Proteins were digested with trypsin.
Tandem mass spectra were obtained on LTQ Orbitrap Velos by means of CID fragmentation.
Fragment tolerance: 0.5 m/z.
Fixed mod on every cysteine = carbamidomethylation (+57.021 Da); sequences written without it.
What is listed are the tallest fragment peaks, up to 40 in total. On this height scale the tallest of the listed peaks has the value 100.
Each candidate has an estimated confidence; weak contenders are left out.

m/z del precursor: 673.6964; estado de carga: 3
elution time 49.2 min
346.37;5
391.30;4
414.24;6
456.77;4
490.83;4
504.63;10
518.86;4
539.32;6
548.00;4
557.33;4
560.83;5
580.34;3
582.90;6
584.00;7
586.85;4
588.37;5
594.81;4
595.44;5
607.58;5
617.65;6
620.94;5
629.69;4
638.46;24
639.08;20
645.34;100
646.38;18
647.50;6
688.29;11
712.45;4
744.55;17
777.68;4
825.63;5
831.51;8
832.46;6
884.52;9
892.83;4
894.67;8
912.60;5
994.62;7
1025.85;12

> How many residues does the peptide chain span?
19 residues.

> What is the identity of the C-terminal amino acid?
K = lysine.

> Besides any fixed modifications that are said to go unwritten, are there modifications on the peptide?
Nope.

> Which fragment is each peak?
- y6, 645.34
- y7 +V, 744.55
- y8 +S, 831.51
- y9 +Y, 994.62
- b7, 712.45
- b9 +LS, 912.60
- b9 2+, 456.77
- b10 +L, 1025.85
- b12 2+ +YS, 638.46
- b13 2+ +V, 688.29
- b9-H2O, 894.67
- b10-H2O 2+, 504.63
- y6 isotope, 646.38
- y8 isotope, 832.46

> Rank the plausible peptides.
AAVKVNELSLYSVPEGQSK
Estimated probability: 99%